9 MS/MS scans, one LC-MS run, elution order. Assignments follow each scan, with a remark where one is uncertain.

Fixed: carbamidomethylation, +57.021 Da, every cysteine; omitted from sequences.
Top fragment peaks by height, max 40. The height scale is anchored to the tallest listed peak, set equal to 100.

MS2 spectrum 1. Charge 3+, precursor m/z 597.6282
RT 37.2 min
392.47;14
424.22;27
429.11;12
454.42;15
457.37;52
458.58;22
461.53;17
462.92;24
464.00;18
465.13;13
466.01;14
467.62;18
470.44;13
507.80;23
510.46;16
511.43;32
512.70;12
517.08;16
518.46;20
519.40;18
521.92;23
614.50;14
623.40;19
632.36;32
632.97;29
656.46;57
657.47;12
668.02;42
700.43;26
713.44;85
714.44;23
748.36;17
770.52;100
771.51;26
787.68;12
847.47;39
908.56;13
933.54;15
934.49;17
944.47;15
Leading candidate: VTREDVM(+15.99)SSGGGAAPAAAK
Probability: 99%
Could also be: -
Fragment annotation: 424.22 (b7++), 457.37 (y5+), 511.43 (b9++), 623.40 (b13-H2O++), 632.36 (b13++), 656.46 (y8+), 657.47 (y8+ isotope), 668.02 (b14++), 700.43 (b6+), 713.44 (y9+), 714.44 (y9+ isotope), 770.52 (y10+), 771.51 (y10+ isotope), 787.68 (b17++), 847.47 (b7+), 934.49 (b8+), 944.47 (y12+)

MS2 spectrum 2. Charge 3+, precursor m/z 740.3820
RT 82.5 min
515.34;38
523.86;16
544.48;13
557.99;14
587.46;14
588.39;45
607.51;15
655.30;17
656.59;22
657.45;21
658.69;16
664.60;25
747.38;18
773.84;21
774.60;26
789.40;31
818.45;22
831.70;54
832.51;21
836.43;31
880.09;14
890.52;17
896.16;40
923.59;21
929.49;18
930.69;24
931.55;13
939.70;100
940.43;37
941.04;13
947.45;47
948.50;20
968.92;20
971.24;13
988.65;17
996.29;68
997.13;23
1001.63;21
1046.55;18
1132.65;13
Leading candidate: QM(+15.99)DGKVDVVVGGAGTGGTLSGVAK
Probability: 90%
Could also be: -
Fragment annotation: 544.48 (b10++), 789.40 (y9+), 880.09 (b19++), 890.52 (y10+), 923.59 (b20++), 929.49 (y11-H2O+), 947.45 (y11+), 948.50 (y11+ isotope), 988.65 (b9+), 1001.63 (b22++), 1132.65 (y14+)

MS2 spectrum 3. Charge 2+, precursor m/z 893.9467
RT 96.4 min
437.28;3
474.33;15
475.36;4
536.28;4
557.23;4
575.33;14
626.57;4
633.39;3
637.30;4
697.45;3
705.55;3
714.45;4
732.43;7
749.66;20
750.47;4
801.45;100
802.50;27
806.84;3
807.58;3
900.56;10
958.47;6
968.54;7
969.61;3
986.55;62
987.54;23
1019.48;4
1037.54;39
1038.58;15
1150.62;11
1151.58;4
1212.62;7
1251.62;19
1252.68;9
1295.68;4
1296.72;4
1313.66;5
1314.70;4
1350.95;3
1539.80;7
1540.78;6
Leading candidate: SSDFVTLHVPETPETK
Probability: 99%
Could also be: -
Fragment annotation: 437.28 (b4+), 474.33 (y4+), 475.36 (y4+ isotope), 536.28 (b5+), 557.23 (y5-H2O+), 575.33 (y5+), 626.57 (y11++), 637.30 (b6+), 732.43 (b7-H2O+), 749.66 (y13++), 801.45 (y7+), 802.50 (y7+ isotope), 900.56 (y8+), 958.47 (a9+), 968.54 (b9-H2O+), 969.61 (b9-H2O+ isotope), 986.55 (b9+), 987.54 (b9+ isotope), 1019.48 (y9-H2O+), 1037.54 (y9+), 1038.58 (y9+ isotope), 1150.62 (y10+), 1151.58 (y10+ isotope), 1212.62 (b11+), 1251.62 (y11+), 1252.68 (y11+ isotope), 1295.68 (b12-H2O+), 1296.72 (b12-H2O+ isotope), 1313.66 (b12+), 1314.70 (b12+ isotope), 1539.80 (b14+), 1540.78 (b14+ isotope)

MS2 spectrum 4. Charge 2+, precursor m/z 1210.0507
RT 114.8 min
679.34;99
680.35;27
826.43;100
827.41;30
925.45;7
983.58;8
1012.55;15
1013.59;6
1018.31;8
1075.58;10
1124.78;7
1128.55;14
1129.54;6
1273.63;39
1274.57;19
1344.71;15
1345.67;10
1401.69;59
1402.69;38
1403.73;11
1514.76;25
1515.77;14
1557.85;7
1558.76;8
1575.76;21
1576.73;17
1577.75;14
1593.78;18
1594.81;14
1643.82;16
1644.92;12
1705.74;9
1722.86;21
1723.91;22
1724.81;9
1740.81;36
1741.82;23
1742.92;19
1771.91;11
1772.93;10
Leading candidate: ATITNM(+15.99)GAELGATCSVFPYDER
Probability: 90%
Could also be: -
Fragment annotation: 679.34 (y5+), 680.35 (y5+ isotope), 826.43 (y6+), 827.41 (y6+ isotope), 925.45 (y7+), 1012.55 (y8+), 1013.59 (y8+ isotope), 1075.58 (b11+), 1128.55 (b12-H2O+), 1273.63 (y10+), 1274.57 (y10+ isotope), 1344.71 (y11+), 1345.67 (y11+ isotope), 1401.69 (y12+), 1402.69 (y12+ isotope), 1514.76 (y13+), 1515.77 (y13+ isotope), 1575.76 (b16-H2O+), 1593.78 (b16+), 1594.81 (b16+ isotope), 1643.82 (y14+), 1644.92 (y14+ isotope), 1722.86 (b17-H2O+), 1723.91 (b17-H2O+ isotope), 1740.81 (b17+), 1741.82 (b17+ isotope), 1771.91 (y16+), 1772.93 (y16+ isotope)

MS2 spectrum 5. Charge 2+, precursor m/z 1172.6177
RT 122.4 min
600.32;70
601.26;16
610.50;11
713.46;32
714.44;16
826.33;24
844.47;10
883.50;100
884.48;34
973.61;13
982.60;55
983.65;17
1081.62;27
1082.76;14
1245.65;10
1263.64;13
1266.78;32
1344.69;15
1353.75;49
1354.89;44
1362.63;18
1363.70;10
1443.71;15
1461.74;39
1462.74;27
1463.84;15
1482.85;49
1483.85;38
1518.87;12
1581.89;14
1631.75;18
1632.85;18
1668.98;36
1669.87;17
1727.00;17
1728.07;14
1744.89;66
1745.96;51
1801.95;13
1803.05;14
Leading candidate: VVDGASFSVESGQVVGLLGPNGAGK
Probability: 99%
Could also be: -
Fragment annotation: 600.32 (y7+), 601.26 (y7+ isotope), 713.46 (y8+), 714.44 (y8+ isotope), 826.33 (y9+), 844.47 (b9-H2O+), 883.50 (y10+), 884.48 (y10+ isotope), 973.61 (b10-H2O+), 982.60 (y11+), 983.65 (y11+ isotope), 1081.62 (y12+), 1082.76 (y12+ isotope), 1245.65 (b13-H2O+), 1263.64 (b13+), 1266.78 (y14+), 1344.69 (b14-H2O+), 1353.75 (y15+), 1354.89 (y15+ isotope), 1362.63 (b14+), 1363.70 (b14+ isotope), 1443.71 (b15-H2O+), 1461.74 (b15+), 1462.74 (b15+ isotope), 1482.85 (y16+), 1483.85 (y16+ isotope), 1518.87 (b16+), 1581.89 (y17+), 1631.75 (b17+), 1632.85 (b17+ isotope), 1668.98 (y18+), 1669.87 (y18+ isotope), 1727.00 (b18-H2O+), 1728.07 (b18-H2O+ isotope), 1744.89 (b18+), 1745.96 (b18+ isotope), 1801.95 (b19+), 1803.05 (b19+ isotope)

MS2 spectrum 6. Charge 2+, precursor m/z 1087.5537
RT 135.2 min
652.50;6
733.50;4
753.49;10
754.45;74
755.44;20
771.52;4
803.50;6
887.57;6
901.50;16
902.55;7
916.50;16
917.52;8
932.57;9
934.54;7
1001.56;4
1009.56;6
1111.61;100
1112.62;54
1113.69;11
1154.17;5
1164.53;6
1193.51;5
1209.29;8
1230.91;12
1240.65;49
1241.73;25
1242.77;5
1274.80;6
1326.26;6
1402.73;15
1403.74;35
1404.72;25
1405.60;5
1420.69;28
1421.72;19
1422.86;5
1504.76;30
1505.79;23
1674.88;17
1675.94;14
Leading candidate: GTELVGLTYEPLFPYFGDR
Probability: 90%
Could also be: -
Fragment annotation: 652.50 (b7-H2O+), 753.49 (b8-H2O+), 754.45 (y6+), 755.44 (y6+ isotope), 771.52 (b8+), 887.57 (y15++), 901.50 (y7+), 902.55 (y7+ isotope), 916.50 (b9-H2O+), 917.52 (b9-H2O+ isotope), 934.54 (b9+), 1111.61 (y9+), 1112.62 (y9+ isotope), 1240.65 (y10+), 1241.73 (y10+ isotope), 1402.73 (b13-H2O+), 1403.74 (y11+), 1404.72 (y11+ isotope), 1420.69 (b13+), 1421.72 (b13+ isotope), 1504.76 (y12+), 1505.79 (y12+ isotope), 1674.88 (y14+), 1675.94 (y14+ isotope)

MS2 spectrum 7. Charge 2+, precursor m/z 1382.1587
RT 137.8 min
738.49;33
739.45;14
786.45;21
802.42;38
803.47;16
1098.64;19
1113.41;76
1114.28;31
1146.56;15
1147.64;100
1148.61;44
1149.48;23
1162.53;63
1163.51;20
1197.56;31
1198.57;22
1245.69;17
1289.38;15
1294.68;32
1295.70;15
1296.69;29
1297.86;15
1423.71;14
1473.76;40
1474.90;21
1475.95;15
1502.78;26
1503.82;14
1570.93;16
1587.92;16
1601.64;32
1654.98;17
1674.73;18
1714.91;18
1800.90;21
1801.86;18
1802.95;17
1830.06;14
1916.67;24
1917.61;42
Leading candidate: NM(+15.99)ITGAAQMDGAILVVSSADGPM(+15.99)PQTR
Probability: 65%
Could also be: NMITGAAQM(+15.99)DGAILVVSSADGPM(+15.99)PQTR - 20%
Localization is not certain.
Fragment annotation for the first candidate: 786.45 (b8-NH3+), 802.42 (y7+), 1162.53 (y11+), 1163.51 (y11+ isotope), 1473.76 (y14+), 1474.90 (y14+ isotope), 1502.78 (b15+), 1503.82 (b15+ isotope), 1714.91 (y17+), 1830.06 (y18+)

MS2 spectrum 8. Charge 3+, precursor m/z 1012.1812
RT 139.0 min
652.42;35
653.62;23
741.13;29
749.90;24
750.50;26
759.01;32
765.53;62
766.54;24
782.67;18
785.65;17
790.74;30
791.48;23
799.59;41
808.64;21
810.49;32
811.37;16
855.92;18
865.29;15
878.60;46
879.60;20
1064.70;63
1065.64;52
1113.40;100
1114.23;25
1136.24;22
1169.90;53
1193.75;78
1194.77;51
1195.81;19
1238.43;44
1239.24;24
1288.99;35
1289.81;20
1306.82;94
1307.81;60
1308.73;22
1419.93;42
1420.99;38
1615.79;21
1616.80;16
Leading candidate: ATNGDTHLGGDNFDTVILEWLITEFKK
Probability: 90%
Could also be: -
Fragment annotation: 652.42 (y5+), 749.90 (b15-H2O++), 759.01 (b15++), 765.53 (y6+), 766.54 (y6+ isotope), 799.59 (b16-H2O++), 808.64 (b16++), 810.49 (b8+), 811.37 (b8+ isotope), 855.92 (b17-H2O++), 865.29 (b17++), 878.60 (y7+), 879.60 (y7+ isotope), 1064.70 (y8+), 1065.64 (y8+ isotope), 1113.40 (y19++), 1169.90 (y20++), 1193.75 (y9+), 1194.77 (y9+ isotope), 1238.43 (y21++), 1288.99 (y22++), 1306.82 (y10+), 1307.81 (y10+ isotope), 1419.93 (y11+), 1420.99 (y11+ isotope), 1615.79 (b16+), 1616.80 (b16+ isotope)

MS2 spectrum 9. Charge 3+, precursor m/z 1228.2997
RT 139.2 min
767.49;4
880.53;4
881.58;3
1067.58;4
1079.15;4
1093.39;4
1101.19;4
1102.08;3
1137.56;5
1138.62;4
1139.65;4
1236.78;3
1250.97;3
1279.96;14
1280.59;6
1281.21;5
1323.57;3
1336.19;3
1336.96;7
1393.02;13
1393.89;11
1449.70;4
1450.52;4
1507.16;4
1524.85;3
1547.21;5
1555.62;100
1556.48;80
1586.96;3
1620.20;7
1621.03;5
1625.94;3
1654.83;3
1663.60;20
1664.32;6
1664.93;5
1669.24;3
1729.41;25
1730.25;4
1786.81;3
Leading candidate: LIMSEPDILLLDEPTNHLDAESVAWLEQYLSK
Probability: 99%
Could also be: -
Fragment annotation: 767.49 (y6+), 880.53 (y7+), 1101.19 (y19++), 1137.56 (y9+), 1138.62 (y9+ isotope), 1236.78 (y10+), 1279.96 (y22++), 1323.57 (y11+), 1336.19 (y23++), 1393.02 (y24++), 1555.62 (y27++), 1663.60 (y29++)

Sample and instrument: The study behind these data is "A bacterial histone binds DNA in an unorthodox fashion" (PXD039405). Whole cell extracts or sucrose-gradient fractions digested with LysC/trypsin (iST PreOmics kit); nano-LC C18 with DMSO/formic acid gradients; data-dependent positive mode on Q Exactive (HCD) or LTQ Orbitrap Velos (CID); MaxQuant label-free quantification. Sample details: organism: Bdellovibrio bacteriovorus; material: cells; extract: sucrose gradient top fraction (soluble cytosolic proteins); method: LTQ Orbitrap Velos, CID, 120 min stepped gradient. The protease used was trypsin. Precursors were fragmented using CID. Fragment masses are of low resolution, good to about 0.5 m/z.